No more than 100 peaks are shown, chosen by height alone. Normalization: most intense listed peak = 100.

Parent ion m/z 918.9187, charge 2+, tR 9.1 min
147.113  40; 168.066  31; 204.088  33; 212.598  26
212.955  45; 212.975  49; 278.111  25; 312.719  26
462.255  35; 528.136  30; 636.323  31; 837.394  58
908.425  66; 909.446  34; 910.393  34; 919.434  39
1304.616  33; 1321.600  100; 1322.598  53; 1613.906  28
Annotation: 1321.600: y13; 908.425: y9; 837.394: y8; 1322.598: y13 iso1; 147.113: y1; 462.255: y4; 636.323: y6
Sequences that fit:
* AAGSTQGNNQASNSSSEVK | 90%
Mods: none; Theoretical neutral mass: 1835.8246 Da; Matched intensity: 47%; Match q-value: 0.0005; Protein's organism: Bos taurus

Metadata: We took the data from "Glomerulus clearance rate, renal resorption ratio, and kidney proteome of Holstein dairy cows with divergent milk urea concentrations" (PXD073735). This sample is of Bos taurus origin. The sample: strain: German Holstein; material: kidney cortex and medulla; medium: total mixed ration, 15% crude protein. The peptides come from proteins digested with trypsin. Measurements were performed with Q Exactive HF as the instrument.